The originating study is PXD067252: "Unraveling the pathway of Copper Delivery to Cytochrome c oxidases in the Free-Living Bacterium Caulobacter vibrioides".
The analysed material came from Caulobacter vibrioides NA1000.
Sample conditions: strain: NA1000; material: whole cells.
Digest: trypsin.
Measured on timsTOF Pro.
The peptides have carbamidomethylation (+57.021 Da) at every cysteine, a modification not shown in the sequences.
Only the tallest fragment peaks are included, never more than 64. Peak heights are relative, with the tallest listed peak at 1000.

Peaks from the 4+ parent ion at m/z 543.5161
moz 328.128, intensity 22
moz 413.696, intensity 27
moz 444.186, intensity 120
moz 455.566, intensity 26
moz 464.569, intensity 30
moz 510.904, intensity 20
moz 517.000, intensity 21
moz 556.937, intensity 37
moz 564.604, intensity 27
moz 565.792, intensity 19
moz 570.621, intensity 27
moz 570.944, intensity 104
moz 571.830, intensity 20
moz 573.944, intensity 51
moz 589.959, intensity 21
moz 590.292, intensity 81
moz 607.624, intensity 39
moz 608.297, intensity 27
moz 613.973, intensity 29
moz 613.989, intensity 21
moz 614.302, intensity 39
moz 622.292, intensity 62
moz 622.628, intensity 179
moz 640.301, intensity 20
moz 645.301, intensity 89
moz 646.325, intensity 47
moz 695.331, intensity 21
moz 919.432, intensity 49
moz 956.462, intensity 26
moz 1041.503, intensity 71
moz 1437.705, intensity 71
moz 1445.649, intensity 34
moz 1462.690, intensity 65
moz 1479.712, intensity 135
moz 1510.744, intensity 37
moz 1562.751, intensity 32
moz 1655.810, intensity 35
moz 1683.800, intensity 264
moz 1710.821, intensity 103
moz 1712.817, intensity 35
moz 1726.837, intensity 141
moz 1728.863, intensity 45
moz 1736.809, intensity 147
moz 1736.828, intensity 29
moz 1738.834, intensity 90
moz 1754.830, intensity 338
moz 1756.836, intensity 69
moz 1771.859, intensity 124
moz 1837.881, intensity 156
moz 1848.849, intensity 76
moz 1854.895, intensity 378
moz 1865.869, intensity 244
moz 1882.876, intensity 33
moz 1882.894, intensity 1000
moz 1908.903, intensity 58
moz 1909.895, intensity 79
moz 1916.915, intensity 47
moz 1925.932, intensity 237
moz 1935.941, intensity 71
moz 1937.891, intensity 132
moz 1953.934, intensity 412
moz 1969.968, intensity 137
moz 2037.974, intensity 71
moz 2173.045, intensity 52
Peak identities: b7²⁺ = 413.70, b4 = 444.19, b11³⁺ = 455.57, int. PREDF = 645.30, b18²⁺ = 1041.50, b12-NH3 = 1462.69, b12 = 1479.71, a14 = 1655.81, b14 = 1683.80, a15 = 1726.84, b15-H2O = 1736.83, b15 = 1754.83, a16 = 1854.90, b16-NH3 = 1865.87, y17-NH3 = 1882.88, b16 = 1882.89, a17 = 1925.93, b17-H2O = 1935.94, b17 = 1953.93
Suggested sequence: DRGDRPERPREDFGAQAQA [almost certain, 99%]
Molecular formula: C88H139N33O32; Theoretical neutral mass: 2170.0264 Da; Mass error: +4.1 ppm; Matched intensity: 58%; Cleavages seen: 9 of 18; Species: Caulobacter vibrioides; Order not fixed by the main ion series: D1-D4, R5-E7, R8-E11, F13-G14